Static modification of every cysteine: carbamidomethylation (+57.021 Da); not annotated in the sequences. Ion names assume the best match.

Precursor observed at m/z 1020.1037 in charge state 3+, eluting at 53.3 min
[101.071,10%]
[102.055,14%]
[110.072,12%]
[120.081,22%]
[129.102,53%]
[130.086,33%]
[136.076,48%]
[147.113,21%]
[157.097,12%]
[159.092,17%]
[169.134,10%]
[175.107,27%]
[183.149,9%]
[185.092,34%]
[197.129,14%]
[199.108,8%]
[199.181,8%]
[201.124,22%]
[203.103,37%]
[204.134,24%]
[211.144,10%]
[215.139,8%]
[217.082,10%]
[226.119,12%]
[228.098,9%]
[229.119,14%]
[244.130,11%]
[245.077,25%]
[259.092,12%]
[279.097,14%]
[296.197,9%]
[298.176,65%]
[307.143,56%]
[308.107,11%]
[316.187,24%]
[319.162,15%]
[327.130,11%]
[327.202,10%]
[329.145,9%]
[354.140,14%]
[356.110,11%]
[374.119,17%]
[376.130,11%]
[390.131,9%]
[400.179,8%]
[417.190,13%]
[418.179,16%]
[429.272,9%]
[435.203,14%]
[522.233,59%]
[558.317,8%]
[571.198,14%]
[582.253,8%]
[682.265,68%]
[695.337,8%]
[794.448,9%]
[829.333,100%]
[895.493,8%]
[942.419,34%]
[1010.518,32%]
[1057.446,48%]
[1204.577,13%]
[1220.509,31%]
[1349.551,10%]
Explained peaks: 147.113 is y1 +K; 307.143 is y2 +C; 435.203 is y3 +Q; 522.233 is y4 +S; 682.265 is y5 +C; 829.333 is y6 +F; 942.419 is y7 +I; 1057.446 is y8 +D; 1220.509 is y9 +Y; 1349.551 is y10 +E; 203.103 is b2 +TT; 316.187 is b3 +L; 429.272 is b4 +L; 558.317 is b5 +E; 794.448 is b7 +VH; 895.493 is b8 +T; 1010.518 is b9 +D; 129.102 is y1-H2O; 130.086 is y1-NH3; 417.190 is y3-H2O; 418.179 is y3-NH3; 185.092 is b2-H2O; 298.176 is b3-H2O; 1204.577 is b11-NH3; 175.107 is a2; 197.129 is internal TL-H2O; 201.124 is internal EV-CO; 215.139 is internal TL; 217.082 is internal TD; 229.119 is internal EV; 245.077 is internal DE; 259.092 is internal EE; 279.097 is internal YD; 308.107 is internal FC; 327.130 is internal DPN; 354.140 is internal HTD; 356.110 is internal EDE-H2O; 374.119 is internal EDE; 376.130 is internal CSQ; 571.198 is internal PNDED; 101.071 is imm(Q); 102.055 is imm(E); 110.072 is imm(H); 120.081 is imm(F); 136.076 is imm(Y)
Top candidate: TTLLEVHTDPNDEDEEYDIFCSQCK - 0.99
Modified residues: only the fixed ones | Error: +1.2 ppm | Intensity explained: 85% | Cleavages seen: 17 of 24 | Source protein: Histone demethylase JHD2 (JHD2, P47156) | Species: Saccharomyces cerevisiae | Precursor neutral mass: 3057.289 Da

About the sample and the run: Sample from Saccharomyces cerevisiae. The study asks how glucose availability, via the Ras-cAMP-PKA pathway, regulates histone H3K4 trimethylation through phosphorylation of the demethylase Jhd2 by the PKA subunit Tpk2. Affinity purification-mass spectrometry of tagged Jhd2 and Tpk2 from yeast was used to find interacting proteins and to map Jhd2 phosphorylation sites (S321, S340). Yeast grown in YPD to OD600 1.0; bead-beater lysis; anti-FLAG or IgG bead pull-down of tagged bait; on-bead reduction, alkylation, trypsin digestion; C18 desalting; nanoLC (PepMap C18, 70 min gradient) on Q Exactive HF, DDA; Proteome Discoverer search with phosphosites. Sample conditions: material: affinity-purified protein complexes from cell lysate; medium: YPD rich medium; time: grown to OD600 1.0; extract: anti-FLAG or IgG bead affinity purification, on-bead trypsin digest. The proteins underwent trypsin digestion. MS/MS on Q Exactive HF, fragmentation by HCD.